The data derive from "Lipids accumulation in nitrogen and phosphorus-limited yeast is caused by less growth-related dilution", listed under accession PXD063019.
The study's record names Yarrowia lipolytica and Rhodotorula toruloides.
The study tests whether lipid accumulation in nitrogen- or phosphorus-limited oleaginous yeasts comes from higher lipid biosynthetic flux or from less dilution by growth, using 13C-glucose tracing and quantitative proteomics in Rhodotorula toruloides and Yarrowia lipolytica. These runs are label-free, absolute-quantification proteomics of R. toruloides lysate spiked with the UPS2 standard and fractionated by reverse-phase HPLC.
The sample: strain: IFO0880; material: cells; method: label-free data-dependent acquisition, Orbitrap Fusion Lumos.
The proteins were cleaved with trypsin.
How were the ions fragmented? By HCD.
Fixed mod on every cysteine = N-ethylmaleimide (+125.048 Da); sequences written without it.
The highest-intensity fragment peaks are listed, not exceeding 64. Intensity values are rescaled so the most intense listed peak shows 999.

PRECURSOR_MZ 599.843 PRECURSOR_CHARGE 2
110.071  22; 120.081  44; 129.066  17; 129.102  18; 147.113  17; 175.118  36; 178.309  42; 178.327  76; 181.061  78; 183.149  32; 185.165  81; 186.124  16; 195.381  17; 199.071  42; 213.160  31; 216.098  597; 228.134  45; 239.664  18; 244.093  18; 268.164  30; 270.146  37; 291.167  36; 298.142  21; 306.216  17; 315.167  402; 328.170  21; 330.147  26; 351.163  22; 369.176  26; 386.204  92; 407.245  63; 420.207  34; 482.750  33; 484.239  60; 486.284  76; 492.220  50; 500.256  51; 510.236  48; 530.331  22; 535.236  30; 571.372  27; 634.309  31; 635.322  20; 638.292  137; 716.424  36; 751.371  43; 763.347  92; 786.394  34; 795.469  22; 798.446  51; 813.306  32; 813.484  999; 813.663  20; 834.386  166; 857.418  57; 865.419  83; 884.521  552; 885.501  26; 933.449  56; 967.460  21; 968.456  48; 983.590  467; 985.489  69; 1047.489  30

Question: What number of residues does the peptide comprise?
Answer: It has 11 residues.

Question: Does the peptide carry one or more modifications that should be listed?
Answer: No modification to report.

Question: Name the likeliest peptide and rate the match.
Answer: {"SQVAPSVELLR": "99%"}

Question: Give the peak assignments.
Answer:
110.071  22 [none]; 120.081  44 [none]; 129.066  17 [none]; 129.102  18 [none]; 147.113  17 [none]; 175.118  36 [y1]; 178.309  42 [none]; 178.327  76 [none]; 181.061  78 [none]; 183.149  32 [none]; 185.165  81 [none]; 186.124  16 [none]; 195.381  17 [none]; 199.071  42 [b2-NH3]; 213.160  31 [none]; 216.098  597 [b2]; 228.134  45 [internal-QV]; 239.664  18 [none]; 244.093  18 [none]; 268.164  30 [internal-VAP]; 270.146  37 [none]; 291.167  36 [none]; 298.142  21 [b3-NH3]; 306.216  17 [none]; 315.167  402 [b3]; 328.170  21 [none]; 330.147  26 [none]; 351.163  22 [none]; 369.176  26 [b4-NH3]; 386.204  92 [b4]; 407.245  63 [y7^2]; 420.207  34 [none]; 482.750  33 [none]; 484.239  60 [none]; 486.284  76 [none]; 492.220  50 [none]; 500.256  51 [none]; 510.236  48 [none]; 530.331  22 [y4]; 535.236  30 [none]; 571.372  27 [none]; 634.309  31 [none]; 635.322  20 [none]; 638.292  137 [none]; 716.424  36 [y6]; 751.371  43 [none]; 763.347  92 [none]; 786.394  34 [none]; 795.469  22 [y7-H2O]; 798.446  51 [none]; 813.306  32 [none]; 813.484  999 [y7]; 813.663  20 [none]; 834.386  166 [none]; 857.418  57 [none]; 865.419  83 [none]; 884.521  552 [y8]; 885.501  26 [none]; 933.449  56 [none]; 967.460  21 [none]; 968.456  48 [none]; 983.590  467 [y9]; 985.489  69 [none]; 1047.489  30 [none]

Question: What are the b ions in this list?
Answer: b2, b3 and b4.

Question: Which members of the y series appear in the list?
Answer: y1, y4, y6, y7, y8 and y9.

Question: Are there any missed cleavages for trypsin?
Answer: Zero.

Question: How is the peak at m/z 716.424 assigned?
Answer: The ion observed at m/z 716.424 is y6. It represents the last 6 residues (SVELLR), charge 1+.